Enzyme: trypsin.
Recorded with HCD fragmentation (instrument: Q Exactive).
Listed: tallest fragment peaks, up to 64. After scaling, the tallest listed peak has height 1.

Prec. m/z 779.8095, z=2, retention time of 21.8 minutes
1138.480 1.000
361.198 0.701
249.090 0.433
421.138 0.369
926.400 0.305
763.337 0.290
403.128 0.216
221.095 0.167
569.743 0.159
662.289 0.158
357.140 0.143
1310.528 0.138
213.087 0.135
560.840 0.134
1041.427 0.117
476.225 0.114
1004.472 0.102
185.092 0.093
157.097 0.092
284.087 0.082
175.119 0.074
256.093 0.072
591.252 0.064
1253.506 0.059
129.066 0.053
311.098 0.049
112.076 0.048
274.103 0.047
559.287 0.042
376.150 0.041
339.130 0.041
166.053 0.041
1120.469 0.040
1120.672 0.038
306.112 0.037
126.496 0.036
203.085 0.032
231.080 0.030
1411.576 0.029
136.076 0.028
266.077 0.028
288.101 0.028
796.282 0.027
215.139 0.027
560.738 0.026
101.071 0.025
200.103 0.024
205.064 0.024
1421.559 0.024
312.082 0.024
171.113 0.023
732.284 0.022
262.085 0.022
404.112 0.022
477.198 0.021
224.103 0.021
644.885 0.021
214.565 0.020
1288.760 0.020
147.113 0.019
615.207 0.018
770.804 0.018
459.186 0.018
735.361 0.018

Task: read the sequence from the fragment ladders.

Charge 2+ and m/z 779.8095 put the neutral mass of the precursor at 1557.604 Da.

The y ions, taken from the C-terminus, build up from water plus a proton (19.018):
y1 175.119: +156.101 = R
y2 361.198: +186.079 = W
y3 476.225: +115.027 = D
y4 591.252: +115.027 = D
y5 662.289: +71.037 = A
y6 763.337: +101.048 = T
y7 926.400: +163.063 = Y
y8 1041.427: +115.027 = D
y9 1138.480: +97.053 = P
y10 1253.506: +115.026 = D
y11 1310.528: +57.022 = G
y12 1411.576: +101.048 = T
Remainder from the last y ion to MH+: 147.04 = M(+15.99)

The b series is read from the N-terminus and starts from a proton (1.007):
b2 249.090: +248.083 = a mass that would fit M(+15.99) + T
b3 306.112: +57.022 = G
b4 421.138: +115.026 = D
b 796.282: +375.144 = a stretch that the mass alone does not identify

So the match is M[Oxidation]TGDPDYTADDWR, and its mass works out to 1557.604 Da.

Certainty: 99%
Identified fragments: 175.119 = y1 | 361.198 = y2 | 476.225 = y3 | 591.252 = y4 | 662.289 = y5 | 763.337 = y6 | 926.400 = y7 | 1041.427 = y8 | 1138.480 = y9 | 569.743 = y9 2+ | 1253.506 = y10 | 1310.528 = y11 | 1411.576 = y12 | 249.090 = b2 | 306.112 = b3 | 421.138 = b4 | 796.282 = b7 | 1120.469 = y9-H2O | 560.738 = y9-H2O 2+ | 185.092 = b2-CH4SO | 231.080 = b2-H2O | 288.101 = b3-H2O | 357.140 = b4-CH4SO | 403.128 = b4-H2O | 615.207 = b6-H2O | 732.284 = b7-CH4SO | 221.095 = a2 | 770.804 = precursor-H2O 2+ | 213.087 = int DP | 256.093 = int TGD-H2O | 274.103 = int TGD | 376.150 = int PDY | 477.198 = int PDYT | 136.076 = imm Y